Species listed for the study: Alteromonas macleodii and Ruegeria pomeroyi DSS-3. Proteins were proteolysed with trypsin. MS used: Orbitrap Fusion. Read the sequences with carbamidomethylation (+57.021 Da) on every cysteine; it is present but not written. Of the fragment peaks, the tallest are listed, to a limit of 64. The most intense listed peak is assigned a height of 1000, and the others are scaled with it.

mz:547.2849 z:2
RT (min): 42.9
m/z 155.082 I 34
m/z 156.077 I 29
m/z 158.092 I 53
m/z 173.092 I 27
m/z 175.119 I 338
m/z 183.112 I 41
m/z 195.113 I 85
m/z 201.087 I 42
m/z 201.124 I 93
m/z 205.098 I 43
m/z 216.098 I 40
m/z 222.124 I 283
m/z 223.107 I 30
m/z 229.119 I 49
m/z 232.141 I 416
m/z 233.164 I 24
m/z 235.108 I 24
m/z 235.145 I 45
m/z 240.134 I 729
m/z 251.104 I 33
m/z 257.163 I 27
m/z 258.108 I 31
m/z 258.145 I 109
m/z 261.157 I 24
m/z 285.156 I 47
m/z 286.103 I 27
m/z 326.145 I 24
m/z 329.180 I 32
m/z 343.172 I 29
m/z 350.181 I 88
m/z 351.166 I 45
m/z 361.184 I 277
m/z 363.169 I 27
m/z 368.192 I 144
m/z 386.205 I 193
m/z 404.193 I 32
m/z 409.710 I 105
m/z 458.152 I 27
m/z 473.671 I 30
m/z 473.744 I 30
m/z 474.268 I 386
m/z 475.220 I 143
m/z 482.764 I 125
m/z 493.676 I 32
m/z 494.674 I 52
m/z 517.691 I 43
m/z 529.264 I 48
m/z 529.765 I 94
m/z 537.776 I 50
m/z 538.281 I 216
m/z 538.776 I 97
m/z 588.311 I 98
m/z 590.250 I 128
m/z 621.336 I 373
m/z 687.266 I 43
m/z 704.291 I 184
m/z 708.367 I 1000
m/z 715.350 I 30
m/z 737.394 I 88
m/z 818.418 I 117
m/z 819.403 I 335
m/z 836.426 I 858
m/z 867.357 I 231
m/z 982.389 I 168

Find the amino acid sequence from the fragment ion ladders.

Since the precursor at m/z 547.2849 has charge 2+, its neutral mass is 1092.555 Da.

y ladder, read from the C-terminal end, beginning with water plus a proton (19.018):
y1 175.119: +156.101 = R
y2 232.141: +57.022 = G
y3 361.184: +129.043 = E
y4 474.268: +113.084 = L/I
y5 621.336: +147.068 = F
y6 708.367: +87.031 = S
y7 836.426: +128.059 = Q
Remainder from the last y ion to MH+: 257.14 = a mass that would fit E + K, or R + T

b series, read from the N-terminus, beginning at a proton (1.007):
b2 258.145: +257.138 = a mass that would fit E + K, or R + T
b3 386.205: +128.060 = Q

The steps fix (257.138 Da)QSFLEGR, where a mass stands for residues that they leave open. Leu and Ile weigh the same, so both are written L.

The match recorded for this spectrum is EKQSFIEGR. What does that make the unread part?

EK weighs 257.138, for the gap of 257.138.
The peptide's calculated mass is 1092.556 Da.

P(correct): 99%
Peak assignments: 158.092 y1-NH3, 175.119 y1, 216.098 int. QS, 232.141 y2, 235.108 int. SF, 240.134 b2-H2O, 257.163 int. KQ, 258.145 b2, 343.172 y3-H2O, 361.184 y3, 363.169 int. QSF, 368.192 b3-H2O, 386.205 b3, 409.710 y7-H2O++, 474.268 y4, 482.764 y8++, 538.281 precursor-H2O++, 538.776 precursor-NH3++, 621.336 y5, 708.367 y6, 818.418 y7-H2O, 819.403 y7-NH3, 836.426 y7